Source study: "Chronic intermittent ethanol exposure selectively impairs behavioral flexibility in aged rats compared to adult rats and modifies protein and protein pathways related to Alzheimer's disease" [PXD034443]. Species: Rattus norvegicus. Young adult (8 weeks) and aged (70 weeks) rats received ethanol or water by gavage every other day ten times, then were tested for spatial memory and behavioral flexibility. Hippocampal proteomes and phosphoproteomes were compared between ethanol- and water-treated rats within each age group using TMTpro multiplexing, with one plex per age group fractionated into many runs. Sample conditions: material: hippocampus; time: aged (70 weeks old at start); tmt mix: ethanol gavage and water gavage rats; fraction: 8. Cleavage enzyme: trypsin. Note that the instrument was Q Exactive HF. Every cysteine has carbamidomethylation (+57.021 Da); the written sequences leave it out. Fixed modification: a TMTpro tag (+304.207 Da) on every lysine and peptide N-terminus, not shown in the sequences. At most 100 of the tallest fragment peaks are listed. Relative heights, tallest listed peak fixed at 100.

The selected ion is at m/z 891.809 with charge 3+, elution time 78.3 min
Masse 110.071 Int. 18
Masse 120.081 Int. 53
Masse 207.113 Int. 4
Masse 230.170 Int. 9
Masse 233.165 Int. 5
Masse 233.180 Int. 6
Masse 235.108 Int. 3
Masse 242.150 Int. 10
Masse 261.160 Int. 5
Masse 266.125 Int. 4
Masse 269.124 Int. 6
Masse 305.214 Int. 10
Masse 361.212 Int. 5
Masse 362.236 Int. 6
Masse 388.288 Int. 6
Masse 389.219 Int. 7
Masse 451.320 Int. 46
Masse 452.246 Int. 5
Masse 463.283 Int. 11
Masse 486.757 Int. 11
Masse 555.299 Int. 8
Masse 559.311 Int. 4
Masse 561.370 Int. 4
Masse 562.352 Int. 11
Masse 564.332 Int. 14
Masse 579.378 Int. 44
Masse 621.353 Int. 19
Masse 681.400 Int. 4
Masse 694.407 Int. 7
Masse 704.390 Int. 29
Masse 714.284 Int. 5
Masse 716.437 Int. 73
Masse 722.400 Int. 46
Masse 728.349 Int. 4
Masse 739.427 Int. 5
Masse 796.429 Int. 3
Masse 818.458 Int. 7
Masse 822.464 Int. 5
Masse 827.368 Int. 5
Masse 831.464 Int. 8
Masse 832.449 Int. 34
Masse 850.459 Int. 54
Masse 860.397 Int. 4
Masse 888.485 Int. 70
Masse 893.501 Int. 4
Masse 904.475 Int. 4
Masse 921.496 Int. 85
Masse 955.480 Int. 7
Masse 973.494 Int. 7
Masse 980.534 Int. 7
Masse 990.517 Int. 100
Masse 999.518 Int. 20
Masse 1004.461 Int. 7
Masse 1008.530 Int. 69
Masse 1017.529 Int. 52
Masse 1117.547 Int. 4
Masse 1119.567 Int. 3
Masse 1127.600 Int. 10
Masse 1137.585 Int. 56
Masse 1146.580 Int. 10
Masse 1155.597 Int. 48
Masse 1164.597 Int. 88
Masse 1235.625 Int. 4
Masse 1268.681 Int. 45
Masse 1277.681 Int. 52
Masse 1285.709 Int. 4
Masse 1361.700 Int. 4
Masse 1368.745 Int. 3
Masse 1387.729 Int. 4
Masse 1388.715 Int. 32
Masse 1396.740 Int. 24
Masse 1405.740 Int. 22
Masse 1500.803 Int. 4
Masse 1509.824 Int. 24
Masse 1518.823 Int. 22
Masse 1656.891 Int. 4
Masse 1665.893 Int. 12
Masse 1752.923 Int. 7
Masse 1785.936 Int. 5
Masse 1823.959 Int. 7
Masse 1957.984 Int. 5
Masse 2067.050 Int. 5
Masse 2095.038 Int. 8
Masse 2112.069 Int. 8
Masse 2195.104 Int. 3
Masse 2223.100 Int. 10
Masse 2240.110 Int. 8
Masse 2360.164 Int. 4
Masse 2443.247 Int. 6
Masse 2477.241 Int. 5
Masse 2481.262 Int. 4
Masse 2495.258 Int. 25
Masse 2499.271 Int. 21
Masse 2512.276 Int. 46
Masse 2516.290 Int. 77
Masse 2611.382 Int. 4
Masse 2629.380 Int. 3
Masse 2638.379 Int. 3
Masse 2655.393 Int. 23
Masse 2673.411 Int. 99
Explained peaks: b8-H2O (990.517) | p (2673.411) | y7 (1164.597) | b7 (921.496) | y3 (716.437) | y5 (888.485) | b8 (1008.530) | b9-H2O (1137.585) | b6 (850.459) | Imm-F (120.081) | y8 (1277.681) | y6 (1017.529) | b9 (1155.597) | y1 (451.320) | b5 (722.400) | b10 (1268.681) | y2 (579.378) | b6-H2O (832.449) | y9-NH3 (1388.715) | b5-H2O (704.390) | b11 (1396.740) | b12 (1509.824) | y9 (1405.740) | y10 (1518.823) | y6-H2O (999.518) | b4 (621.353) | Imm-H (110.071) | b3 (564.332) | y11 (1665.893) | y2-NH3 (562.352) | b2 (463.283) | a9 (1127.600) | int(LQ) (242.150) | y7-H2O (1146.580) | b18 (2223.100) | intact tag (305.214) | y4 (831.464) | b17 (2095.038) | a8 (980.534) | y12 (1752.923) | a5 (694.407) | y13 (1823.959) | int(FLQ) (389.219) | b1 (362.236) | int(FL-CO) (233.165) | int(FL) (261.160) | a17 (2067.050) | a6 (822.464) | b14 (1785.936) | b16 (1957.984) | b13 (1656.891) | b7-NH3 (904.475) | y10-H2O (1500.803) | a7 (893.501) | y2-H2O (561.370) | int(SF-CO) (207.113) | y9-H2O (1387.729) | int(HQ) (266.125) | int(SF) (235.108) | a18 (2195.104) | a11 (1368.745)
Top hit: GTTGTQASFLQLFEGDHQK (almost certain, 99%)
Modifications: only the fixed ones | Formula: C106[13C]14H187N27[15N]4O37 | Calculated monoisotopic mass: 2672.4055 Da | Intensity explained: 81% | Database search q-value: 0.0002 | From protein: Adenylosuccinate lyase (Adsl, A6HSY1) | Protein positions: 200-218 | Precursor neutral mass: 2672.405 Da | Residues whose order the peaks leave open: none